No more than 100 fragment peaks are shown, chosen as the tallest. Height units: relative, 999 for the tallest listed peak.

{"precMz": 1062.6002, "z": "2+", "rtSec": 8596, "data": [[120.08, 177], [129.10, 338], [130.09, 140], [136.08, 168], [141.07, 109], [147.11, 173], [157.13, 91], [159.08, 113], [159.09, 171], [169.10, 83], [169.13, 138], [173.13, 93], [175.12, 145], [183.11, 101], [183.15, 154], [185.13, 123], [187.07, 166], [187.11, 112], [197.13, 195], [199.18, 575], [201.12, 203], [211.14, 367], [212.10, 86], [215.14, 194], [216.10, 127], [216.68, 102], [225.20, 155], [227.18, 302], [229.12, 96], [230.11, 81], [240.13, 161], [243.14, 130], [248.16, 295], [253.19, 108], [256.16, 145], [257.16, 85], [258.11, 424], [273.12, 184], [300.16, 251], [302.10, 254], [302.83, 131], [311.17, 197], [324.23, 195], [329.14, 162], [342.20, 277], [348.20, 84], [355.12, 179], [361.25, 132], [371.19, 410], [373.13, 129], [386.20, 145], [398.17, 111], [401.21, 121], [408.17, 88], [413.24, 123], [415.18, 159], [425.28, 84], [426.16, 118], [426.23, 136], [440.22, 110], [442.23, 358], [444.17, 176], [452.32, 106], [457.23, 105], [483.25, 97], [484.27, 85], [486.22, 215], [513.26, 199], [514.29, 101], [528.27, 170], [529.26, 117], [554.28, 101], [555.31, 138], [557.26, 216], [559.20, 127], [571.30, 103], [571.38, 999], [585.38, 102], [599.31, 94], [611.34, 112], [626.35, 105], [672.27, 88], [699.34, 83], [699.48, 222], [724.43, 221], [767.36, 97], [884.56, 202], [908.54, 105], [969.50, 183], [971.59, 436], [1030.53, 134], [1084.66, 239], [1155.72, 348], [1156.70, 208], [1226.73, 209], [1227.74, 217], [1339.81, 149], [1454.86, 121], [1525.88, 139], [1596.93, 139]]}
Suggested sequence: LLDN(+0.98)AAADLAAISGQKPLITK [0.99]
Modified residues: deamidation on N4; Chemical formula: C94H162N24O31; Calculated mass: 2123.1838 Da; Precursor error: +1.0 ppm; Matched intensity: 51%; Measured neutral mass: 2123.186 Da; Order taken from the database: G14-Q15, P17-L18
Explained peaks: y1 at 147.11, y2 at 248.16, y3 at 361.25, y5 at 571.38, y6 at 699.48, y8 at 884.56, y9 at 971.59, y10 at 1084.66, y11 at 1155.72, y12 at 1226.73, y13 at 1339.81, y14 at 1454.86, y15 at 1525.88, y16 at 1596.93, b2 at 227.18, b3 at 342.20, b4 at 457.23, b5 at 528.27, b6 at 599.31, b10 at 969.50, y1-18 at 129.10, y1-17 at 130.09, b8-18 at 767.36, a2 at 199.18, int. LAA at 256.16, int. N(+0.98)AA at 258.11, int. SGQ at 273.12, int. ADL at 300.16, int. DN(+0.98)A at 302.10, int. PLI at 324.23, int. N(+0.98)AAA at 329.14, int. AADL at 371.19, int. DN(+0.98)AA at 373.13, int. ISGQ at 386.20, int. LDN(+0.98)A at 415.18, int. PLIT at 425.28, int. KPLI at 452.32, y12+i at 1227.74

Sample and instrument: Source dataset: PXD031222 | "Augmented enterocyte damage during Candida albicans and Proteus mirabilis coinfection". Organisms in this study: Candida albicans and Proteus mirabilis HI4320. The sample: strain: HI4320; medium: KBM cell culture medium; treatment: none (unconditioned medium); time: 5 h. The proteins underwent trypsin digestion. Data acquired on Q Exactive HF.